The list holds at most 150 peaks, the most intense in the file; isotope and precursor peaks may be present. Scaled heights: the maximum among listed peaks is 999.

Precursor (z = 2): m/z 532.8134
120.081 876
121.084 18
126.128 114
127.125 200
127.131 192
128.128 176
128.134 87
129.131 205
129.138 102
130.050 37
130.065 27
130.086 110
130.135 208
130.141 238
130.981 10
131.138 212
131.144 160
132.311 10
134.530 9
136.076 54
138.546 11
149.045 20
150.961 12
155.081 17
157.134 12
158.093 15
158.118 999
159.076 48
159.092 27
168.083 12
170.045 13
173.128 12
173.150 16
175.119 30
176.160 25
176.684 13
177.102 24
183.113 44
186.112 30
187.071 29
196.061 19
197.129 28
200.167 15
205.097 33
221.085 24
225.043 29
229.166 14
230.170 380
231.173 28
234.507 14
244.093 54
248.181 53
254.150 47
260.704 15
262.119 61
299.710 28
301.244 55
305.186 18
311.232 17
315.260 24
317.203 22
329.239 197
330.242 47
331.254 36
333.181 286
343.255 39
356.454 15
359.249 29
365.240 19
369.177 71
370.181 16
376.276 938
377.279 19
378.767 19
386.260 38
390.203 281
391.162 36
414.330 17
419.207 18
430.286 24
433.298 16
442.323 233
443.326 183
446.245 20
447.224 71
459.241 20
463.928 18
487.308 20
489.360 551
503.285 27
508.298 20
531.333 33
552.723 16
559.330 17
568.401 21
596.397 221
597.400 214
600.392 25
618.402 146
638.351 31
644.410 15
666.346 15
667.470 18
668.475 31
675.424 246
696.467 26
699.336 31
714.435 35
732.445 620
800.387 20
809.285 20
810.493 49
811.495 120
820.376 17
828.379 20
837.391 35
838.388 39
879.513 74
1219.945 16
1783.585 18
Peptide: [Acetyl]-SFLGLEK[TMT6plex]
Posterior probability: 0.80
Precursor neutral mass: 1063.612 Da
Explained peaks: y1 376.276, y3 618.402, y4 675.424, b3 390.203, b4 447.224, y1-NH3 359.249, y2-H2O 487.308, y3-H2O 600.392, F immonium 120.081, cleaved tag 230.170, reporter ion 126.128, reporter ion 127.125, reporter ion 127.131, reporter ion 128.128, reporter ion 128.134, reporter ion 129.131, reporter ion 129.138, reporter ion 130.135, reporter ion 130.141, reporter ion 131.138, reporter ion 131.144, F immonium 13C 121.084, cleaved tag 13C 231.173, y1 13C 377.279

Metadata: Species of origin: Rattus norvegicus. Conditions of this sample: material: whole brain. Digestion protease: trypsin. Acquired on Orbitrap Fusion with HCD.